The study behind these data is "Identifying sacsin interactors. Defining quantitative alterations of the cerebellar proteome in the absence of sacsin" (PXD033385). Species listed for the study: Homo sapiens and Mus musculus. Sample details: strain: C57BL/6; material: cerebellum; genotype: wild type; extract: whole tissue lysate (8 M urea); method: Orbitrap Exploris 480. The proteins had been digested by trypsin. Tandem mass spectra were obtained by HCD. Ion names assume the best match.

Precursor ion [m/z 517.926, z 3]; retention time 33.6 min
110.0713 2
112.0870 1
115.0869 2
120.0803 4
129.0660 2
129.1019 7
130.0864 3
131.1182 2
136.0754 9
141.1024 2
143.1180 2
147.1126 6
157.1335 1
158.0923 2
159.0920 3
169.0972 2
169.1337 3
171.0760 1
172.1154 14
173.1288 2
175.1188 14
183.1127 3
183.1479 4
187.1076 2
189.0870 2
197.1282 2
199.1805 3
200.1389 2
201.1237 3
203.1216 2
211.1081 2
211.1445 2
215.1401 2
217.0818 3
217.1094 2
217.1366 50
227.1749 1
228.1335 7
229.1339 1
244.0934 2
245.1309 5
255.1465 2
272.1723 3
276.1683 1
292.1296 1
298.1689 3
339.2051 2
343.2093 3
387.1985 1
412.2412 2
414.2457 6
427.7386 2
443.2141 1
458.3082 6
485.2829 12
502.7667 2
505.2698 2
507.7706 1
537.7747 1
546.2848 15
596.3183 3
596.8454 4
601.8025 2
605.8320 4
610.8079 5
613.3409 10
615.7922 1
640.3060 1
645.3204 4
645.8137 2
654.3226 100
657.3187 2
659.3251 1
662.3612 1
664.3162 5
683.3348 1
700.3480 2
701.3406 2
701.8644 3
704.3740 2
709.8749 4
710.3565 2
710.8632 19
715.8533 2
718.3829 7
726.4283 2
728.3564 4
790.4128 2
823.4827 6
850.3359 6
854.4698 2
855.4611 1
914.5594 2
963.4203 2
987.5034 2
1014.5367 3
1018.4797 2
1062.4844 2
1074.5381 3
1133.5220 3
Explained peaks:
* 175.1188 = y1 +R
* 458.3082 = y4 +VLA
* 704.3740 = y6 +MD
* 502.7667 = y9++ +GSR
* 546.2848 = y10++ +S
* 610.8079 = y11++ +E
* 654.3226 = y12++ +S
* 710.8632 = y13++ +I
* 245.1309 = b2 +MI
* 158.0923 = y1-NH3
* 987.5034 = y9-NH3
* 1074.5381 = y10-NH3
* 537.7747 = y10-NH3++
* 601.8025 = y11-H2O++
* 645.3204 = y12-H2O++
* 645.8137 = y12-NH3++
* 701.8644 = y13-H2O++
* 217.1366 = a2
* 173.1288 = int(IS-CO)
* 183.1127 = int(IS-H2O)
* 189.0870 = int(SE-CO)
* 201.1237 = int(IS)
* 217.0818 = int(SE)
* 112.0870 = immonium R-NH3
Rank 1: MISESGSRMDVLAR
Probability correct: 99%
Mods: none | Formula: C62H110N20O22S2 | Theoretical neutral mass: 1550.7545 Da | Explained intensity: 52% | Stretches of unproven order: G6-R8, M9-D10, V11-A13
Probable co-eluting peptide: VSVQNEAPLQAAAPR (3+), giving b2 187.1076, y2 272.1723, y3 343.2093, y4 414.2457, y5 485.2829, y6 613.3409, b6 657.3187, y7 726.4283, b7 728.3564, y8 823.4827